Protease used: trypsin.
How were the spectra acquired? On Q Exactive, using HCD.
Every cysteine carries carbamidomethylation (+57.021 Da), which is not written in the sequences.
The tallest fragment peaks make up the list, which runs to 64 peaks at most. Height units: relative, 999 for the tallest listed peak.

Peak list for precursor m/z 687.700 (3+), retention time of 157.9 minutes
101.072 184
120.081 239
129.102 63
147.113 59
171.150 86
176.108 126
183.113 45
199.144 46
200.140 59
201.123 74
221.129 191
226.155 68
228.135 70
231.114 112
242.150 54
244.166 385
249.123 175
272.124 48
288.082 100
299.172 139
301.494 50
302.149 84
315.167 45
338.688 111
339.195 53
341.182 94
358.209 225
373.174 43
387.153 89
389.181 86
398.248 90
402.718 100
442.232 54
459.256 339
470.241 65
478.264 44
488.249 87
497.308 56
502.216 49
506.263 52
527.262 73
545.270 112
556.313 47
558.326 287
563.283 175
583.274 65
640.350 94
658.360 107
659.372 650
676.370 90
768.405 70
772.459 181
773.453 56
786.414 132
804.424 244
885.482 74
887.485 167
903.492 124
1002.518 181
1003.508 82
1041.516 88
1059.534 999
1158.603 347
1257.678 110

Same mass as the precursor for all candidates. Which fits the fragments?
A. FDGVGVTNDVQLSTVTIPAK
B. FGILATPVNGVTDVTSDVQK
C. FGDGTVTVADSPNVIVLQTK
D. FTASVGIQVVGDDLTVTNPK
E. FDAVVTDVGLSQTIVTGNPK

(D)

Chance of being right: 0.99
Fragment ions: 101.072 -> imm(Q); 120.081 -> imm(F); 129.102 -> y1-H2O; 147.113 -> y1; 171.150 -> int. VV-CO; 183.113 -> int. TV-H2O; 199.144 -> int. VV; 200.140 -> int. QV-CO; 201.123 -> int. TV; 221.129 -> a2; 226.155 -> y2-H2O; 228.135 -> int. QV; 231.114 -> b2-H2O; 242.150 -> int. IQ; 244.166 -> y2; 249.123 -> b2; 272.124 -> int. VGD; 288.082 -> int. GDD; 299.172 -> int. GIQ; 302.149 -> b3-H2O; 315.167 -> int. VTN; 341.182 -> y3-NH3; 358.209 -> y3; 387.153 -> int. VGDD; 389.181 -> b4-H2O; 442.232 -> y4-NH3; 459.256 -> y4; 478.264 -> a5; 488.249 -> b5-H2O; 506.263 -> b5; 545.270 -> b6-H2O; 558.326 -> y5; 563.283 -> b6; 658.360 -> b7-H2O; 659.372 -> y6; 676.370 -> b7; 772.459 -> y7; 786.414 -> b8-H2O; 804.424 -> b8; 885.482 -> b9-H2O; 887.485 -> y8; 903.492 -> b9; 1002.518 -> y9; 1041.516 -> y10-H2O; 1059.534 -> y10; 1158.603 -> y11; 1257.678 -> y12